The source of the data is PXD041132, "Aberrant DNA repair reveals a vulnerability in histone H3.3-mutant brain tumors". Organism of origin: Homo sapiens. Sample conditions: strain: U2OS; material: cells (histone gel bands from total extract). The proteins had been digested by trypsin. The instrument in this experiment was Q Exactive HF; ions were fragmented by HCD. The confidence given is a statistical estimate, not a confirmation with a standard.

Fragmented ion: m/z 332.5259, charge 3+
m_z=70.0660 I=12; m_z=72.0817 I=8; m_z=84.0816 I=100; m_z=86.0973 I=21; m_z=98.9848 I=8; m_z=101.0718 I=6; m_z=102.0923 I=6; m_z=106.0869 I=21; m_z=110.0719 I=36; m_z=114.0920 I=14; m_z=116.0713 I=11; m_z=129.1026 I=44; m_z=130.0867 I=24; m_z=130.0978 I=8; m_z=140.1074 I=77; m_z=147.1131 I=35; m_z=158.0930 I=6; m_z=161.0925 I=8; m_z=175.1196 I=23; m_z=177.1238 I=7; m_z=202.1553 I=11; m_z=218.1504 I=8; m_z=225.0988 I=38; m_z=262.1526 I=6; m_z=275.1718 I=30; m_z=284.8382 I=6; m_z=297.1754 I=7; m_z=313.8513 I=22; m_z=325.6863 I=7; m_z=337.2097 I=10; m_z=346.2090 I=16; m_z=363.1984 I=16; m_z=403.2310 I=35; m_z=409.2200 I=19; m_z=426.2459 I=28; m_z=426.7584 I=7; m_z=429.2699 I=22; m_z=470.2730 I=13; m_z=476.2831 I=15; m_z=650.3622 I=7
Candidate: SHK[Propionyl]K[Propionyl]GAGAK
Confidence in the match: fairly high, 90%
Other possibilities: none in contention
Modifications: propionylation on K3 and propionylation on K4
Molecular formula: C43H74N14O13
Monoisotopic mass: 994.5560 Da
Source protein: Histone H1.10 (H1-10, Q92522)
Precursor neutral mass: 994.556 Da
Stretches of unproven order: S1-H2
Peaks accounted for:
m/z 147.1131: y1
m/z 218.1504: y2
m/z 275.1718: y3
m/z 346.2090: y4
m/z 403.2310: y5
m/z 225.0988: b2
m/z 409.2200: b3
m/z 297.1754: b4(2+)
m/z 650.3622: b5
m/z 325.6863: b5(2+)
m/z 129.1026: y1-H2O
m/z 130.0867: y1-NH3
m/z 84.0816: immonium K-NH3
m/z 110.0719: immonium H